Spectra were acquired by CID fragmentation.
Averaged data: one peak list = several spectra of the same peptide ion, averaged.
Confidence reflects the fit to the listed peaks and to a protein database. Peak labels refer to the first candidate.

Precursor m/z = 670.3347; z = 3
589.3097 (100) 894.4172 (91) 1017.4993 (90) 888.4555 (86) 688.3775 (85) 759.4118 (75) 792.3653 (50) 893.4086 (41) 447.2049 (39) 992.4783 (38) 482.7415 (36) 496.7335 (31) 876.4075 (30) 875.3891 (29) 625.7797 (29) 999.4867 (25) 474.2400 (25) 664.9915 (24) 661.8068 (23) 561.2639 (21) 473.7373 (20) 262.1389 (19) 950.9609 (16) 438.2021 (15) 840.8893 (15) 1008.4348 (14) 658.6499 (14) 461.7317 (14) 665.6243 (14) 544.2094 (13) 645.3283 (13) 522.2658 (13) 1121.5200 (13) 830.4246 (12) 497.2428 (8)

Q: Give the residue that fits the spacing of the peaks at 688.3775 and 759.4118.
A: The step is 71.0343; alanine (A) has residue mass 71.0371 and matches it.

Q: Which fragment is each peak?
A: [(262.1389, "y2"), (589.3097, "y5"), (688.3775, "y6"), (759.4118, "y7"), (888.4555, "y8"), (1017.4993, "y9"), (645.3283, "b5"), (792.3653, "b6"), (893.4086, "b7"), (447.2049, "b7^2"), (992.4783, "b8"), (496.7335, "b8^2"), (1121.5200, "b9"), (561.2639, "b9^2"), (625.7797, "b10^2"), (999.4867, "y9-H2O"), (875.3891, "b7-H2O"), (438.2021, "b7-H2O^2"), (497.2428, "b8^2 isotope"), (876.4075, "b7-H2O isotope")]

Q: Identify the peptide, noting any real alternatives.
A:
1. LYRPDM(ox)TVEEAVDLVDK - 99%

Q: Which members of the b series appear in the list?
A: b5, b6, b7, b8, b9 and b10.

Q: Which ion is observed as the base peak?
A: m/z 589.3097: y5, the last 5 residues (DLVDK), charge 1+.

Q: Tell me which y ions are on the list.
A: y2, y5, y6, y7, y8 and y9.

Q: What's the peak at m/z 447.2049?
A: It is b7^2 at m/z 447.2049: the first 7 residues (LYRPDMT), charge 2+.